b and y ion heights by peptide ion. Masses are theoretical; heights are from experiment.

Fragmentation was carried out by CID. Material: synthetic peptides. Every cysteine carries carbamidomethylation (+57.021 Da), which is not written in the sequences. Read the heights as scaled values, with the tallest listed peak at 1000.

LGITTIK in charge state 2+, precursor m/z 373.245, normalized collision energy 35
* 147.113 , 63 y1
* 171.113 , 280 b2
* 260.197 , 31 y2
* 284.197 , 79 b3
* 288.192 , 82 y5++
* 316.703 , 1 y6++
* 361.245 , 81 y3
* 385.245 , 19 b4
* 462.292 , 523 y4
* 486.292 , 19 b5
* 575.376 , 811 y5
* 599.376 , 20 b6
* 632.398 , 1000 y6

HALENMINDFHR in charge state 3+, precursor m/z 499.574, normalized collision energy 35
* 175.119 , 34 y1
* 209.103 , 52 b2
* 226.119 , 7 b4++
* 230.127 , 38 y3++
* 283.140 , 7 b5++
* 287.640 , 30 y4++
* 312.178 , 71 y2
* 322.187 , 19 b3
* 344.662 , 162 y5++
* 348.660 , 57 b6++
* 401.204 , 99 y6++
* 405.202 , 62 b7++
* 451.230 , 41 b4
* 459.246 , 105 y3
* 466.724 , 75 y7++
* 519.737 , 27 b9++
* 523.745 , 46 y8++
* 565.273 , 402 b5
* 574.273 , 172 y4
* 588.267 , 31 y9++
* 593.271 , 8 b10++
* 644.809 , 201 y10++
* 661.801 , 101 b11++
* 680.327 , 150 y11++
* 688.316 , 1000 y5
* 696.313 , 769 b6
* 801.400 , 125 y6
* 809.397 , 101 b7
* 923.440 , 14 b8
* 932.441 , 5 y7
* 1038.467 , 32 b9
* 1046.484 , 1 y8
* 1185.536 , 14 b10

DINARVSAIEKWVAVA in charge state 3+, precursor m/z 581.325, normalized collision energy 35
* 189.123 , 14 y2
* 229.118 , 11 b2
* 260.160 , 16 y3
* 335.188 , 2 b6++
* 337.205 , 1 y6++
* 343.161 , 3 b3
* 359.229 , 5 y4
* 378.704 , 6 b7++
* 401.727 , 4 y7++
* 414.198 , 19 b4
* 414.222 , 19 b8++
* 458.269 , 8 y8++
* 470.764 , 28 b9++
* 493.787 , 4 y9++
* 535.285 , 25 b10++
* 537.303 , 26 y10++
* 545.308 , 33 y5
* 570.299 , 12 b5
* 599.333 , 5 b11++
* 664.888 , 7 y12++
* 669.368 , 8 b6
* 673.403 , 12 y6
* 692.373 , 39 b12++
* 700.406 , 10 y13++
* 741.907 , 271 b13++
* 756.400 , 17 b7
* 757.428 , 72 y14++
* 777.425 , 1000 b14++
* 802.446 , 18 y7
* 826.960 , 576 b15++
* 827.437 , 576 b8
* 915.530 , 5 y8
* 940.521 , 25 b9
* 986.567 , 2 y9
* 1069.564 , 21 b10
* 1073.599 , 1 y10
* 1197.659 , 1 b11
* 1328.769 , 1 y12

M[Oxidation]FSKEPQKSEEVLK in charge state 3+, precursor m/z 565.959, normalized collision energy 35
* 180.136 , 3 y3++
* 244.658 , 5 y4++
* 260.197 , 50 y2
* 295.111 , 122 b2
* 309.179 , 6 y5++
* 320.144 , 3 b5++
* 352.695 , 6 y6++
* 359.265 , 70 y3
* 368.670 , 16 b6++
* 382.143 , 45 b3
* 416.742 , 49 y7++
* 432.700 , 36 b7++
* 480.772 , 12 y8++
* 488.308 , 86 y4
* 496.747 , 59 b8++
* 510.238 , 54 b4
* 529.298 , 757 y9++
* 540.263 , 54 b9++
* 593.819 , 58 y10++
* 604.784 , 21 b10++
* 617.350 , 59 y5
* 639.281 , 332 b5
* 657.867 , 151 y11++
* 669.306 , 93 b11++
* 701.383 , 1000 y12++
* 704.383 , 445 y6
* 718.840 , 95 b12++
* 736.333 , 10 b6
* 774.917 , 365 y13++
* 775.382 , 365 b13++
* 832.477 , 159 y7
* 864.392 , 117 b7
* 960.536 , 6 y8
* 992.487 , 12 b8
* 1057.589 , 37 y9
* 1079.519 , 1 b9
* 1186.631 , 13 y10
* 1337.604 , 1 b11

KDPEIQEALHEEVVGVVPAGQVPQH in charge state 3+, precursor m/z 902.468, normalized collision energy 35
* 284.135 , 3 y2
* 292.158 , 6 b5++
* 333.172 , 2 y6++
* 341.182 , 14 b3
* 356.187 , 32 b6++
* 381.188 , 45 y3
* 417.217 , 19 y8++
* 456.227 , 4 b8++
* 470.225 , 11 b4
* 480.257 , 22 y4
* 516.285 , 6 y10++
* 581.299 , 13 b10++
* 583.309 , 31 b5
* 594.330 , 12 y12++
* 608.315 , 18 y5
* 665.337 , 28 y6
* 708.386 , 26 y14++
* 710.341 , 35 b12++
* 711.367 , 46 b6
* 736.374 , 40 y7
* 759.875 , 162 b13++
* 809.410 , 157 b14++
* 833.426 , 755 y8
* 837.920 , 91 b15++
* 840.410 , 47 b7
* 841.436 , 55 y16++
* 887.455 , 381 b16++
* 911.447 , 13 b8
* 932.495 , 143 y9
* 933.497 , 80 y18++
* 936.989 , 1000 b17++
* 985.515 , 25 b18++
* 1024.531 , 69 b9
* 1031.563 , 60 y10
* 1049.544 , 14 b20++
* 1088.585 , 151 y11
* 1113.574 , 55 b21++
* 1118.590 , 21 y21++
* 1161.590 , 16 b10
* 1163.108 , 194 b22++
* 1187.653 , 68 y12
* 1211.634 , 33 b23++
* 1231.637 , 81 y23++
* 1275.664 , 82 b24++
* 1286.722 , 8 y13
* 1289.151 , 36 y24++
* 1290.632 , 18 b11
* 1415.764 , 5 y14
* 1419.675 , 5 b12
* 1518.743 , 10 b13
* 1544.807 , 9 y15
* 1674.833 , 4 b15
* 1681.866 , 1 y16
* 1773.902 , 2 b16
* 1794.950 , 2 y17
* 1872.970 , 3 b17